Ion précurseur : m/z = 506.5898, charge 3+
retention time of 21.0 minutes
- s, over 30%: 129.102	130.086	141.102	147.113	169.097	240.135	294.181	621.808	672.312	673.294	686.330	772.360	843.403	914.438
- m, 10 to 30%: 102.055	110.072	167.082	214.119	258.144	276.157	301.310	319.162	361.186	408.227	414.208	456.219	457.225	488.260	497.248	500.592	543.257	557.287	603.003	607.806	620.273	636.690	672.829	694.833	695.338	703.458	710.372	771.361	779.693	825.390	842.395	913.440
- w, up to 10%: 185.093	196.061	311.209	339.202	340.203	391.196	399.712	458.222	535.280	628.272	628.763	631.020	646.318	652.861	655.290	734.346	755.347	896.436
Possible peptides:
1) ARADEVRDTVEEK, 99%
Modifications: none | Formula: C61H104N20O25 | Calculated mass: 1516.7481 Da | Error: -0.4 ppm | Backbone bonds with an ion: 7 of 12 | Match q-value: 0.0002 | From protein: BRCA1-associated protein (Brap, Q99MP8) | Position in protein: 79-91 | Observed mass: 1516.748 Da | Order not fixed by the main ion series: A1-D4, V6-R7, T9-V10
Peak labels: b11++ at 621.808 | y1-H2O+ at 129.102 | y1+ at 147.113 | y1-NH3+ at 130.086 | b12++ at 686.330 | y2-H2O+ at 258.144 | b8++ at 457.225 | b10++ at 557.287 | y8++ at 488.260 | b5+ at 543.257 | y2+ at 276.157 | b8+ at 913.440 | Imm-E at 102.055 | b4+ at 414.208 | p-H2O+++ at 500.592 | b8-NH3+ at 896.436 | b7-NH3++ at 391.196 | b7++ at 399.712

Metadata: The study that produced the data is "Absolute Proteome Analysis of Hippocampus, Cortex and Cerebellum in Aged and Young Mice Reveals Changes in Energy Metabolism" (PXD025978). Sample species: Mus musculus. Proteolysis: trypsin. Note that the data were acquired on Q Exactive HF with HCD fragmentation.